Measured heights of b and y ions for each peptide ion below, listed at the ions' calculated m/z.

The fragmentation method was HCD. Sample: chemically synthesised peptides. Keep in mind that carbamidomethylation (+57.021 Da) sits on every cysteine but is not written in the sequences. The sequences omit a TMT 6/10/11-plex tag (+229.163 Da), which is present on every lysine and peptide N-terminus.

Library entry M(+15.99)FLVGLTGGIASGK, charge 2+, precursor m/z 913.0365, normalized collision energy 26
376.2757|13 [y(1)]  377.2056|35 [b(1)]  433.2972|22 [y(2)]  460.2741|6 [y(8)(2+)]  520.3292|32 [y(3)]  524.2740|20 [b(2)]
591.3663|41 [y(4)]  637.3581|46 [b(3)]  704.4504|7 [y(5)]  724.9374|3 [y(13)(2+)]  736.4265|75 [b(4)]  761.4719|13 [y(6)]
793.4479|17 [b(5)]  818.4933|53 [y(7)]  906.5320|46 [b(6)]  919.5410|60 [y(8)]  1007.5797|24 [b(7)]  1032.6251|14 [y(9)]
1064.6012|4 [b(8)]  1089.6465|100 [y(10)]  1121.6227|4 [b(9)]  1188.7150|41 [y(11)]  1234.7067|15 [b(10)]  1301.7991|15 [y(12)]
1305.7438|10 [b(11)]  1392.7759|5 [b(12)]  1448.8674|20 [y(13)]

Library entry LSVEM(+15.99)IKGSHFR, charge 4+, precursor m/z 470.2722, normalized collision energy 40
175.1190|31 [y(1)]  230.1268|7 [y(3)(2+)]  273.6428|1 [y(4)(2+)]  302.1535|3 [y(5)(2+)]  320.8574|3 [y(6)(3+)]  322.1874|14 [y(2)]
343.2543|37 [b(1)]  430.2863|100 [b(2)]  459.2463|11 [y(3)]  480.7825|52 [y(6)(2+)]  529.3547|53 [b(3)]  537.3245|26 [y(7)(2+)]
546.2783|6 [y(4)]  603.2997|33 [y(5)]  610.8422|3 [y(8)(2+)]  658.3973|56 [b(4)]  805.4327|10 [b(5)]  918.5168|3 [b(6)]

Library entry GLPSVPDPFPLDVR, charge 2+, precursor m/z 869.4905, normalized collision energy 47
175.1190|37 [y(1)]  274.1874|100 [y(2)]  287.1917|71 [b(1)]  389.2143|2 [y(3)]  400.2757|32 [b(2)]  497.3285|2 [b(3)]
584.3605|12 [b(4)]  599.3511|3 [y(5)]  683.4290|4 [b(5)]  843.4723|16 [y(7)]  895.5087|3 [b(7)]

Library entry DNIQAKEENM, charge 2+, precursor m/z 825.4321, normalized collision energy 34
264.1013|4 [y(2)]  345.1971|95 [b(1)]  459.2401|100 [b(2)]  564.8425|48 [b(6)(2+)]  572.3242|61 [b(3)]  629.3638|48 [b(7)(2+)]
693.8851|54 [b(8)(2+)]  700.3827|83 [b(4)]  750.9066|48 [b(9)(2+)]  771.4199|44 [b(5)]  879.4443|32 [y(5)]  950.4814|36 [y(6)]
1078.5400|23 [y(7)]  1191.6241|9 [y(8)]  1305.6670|13 [y(9)]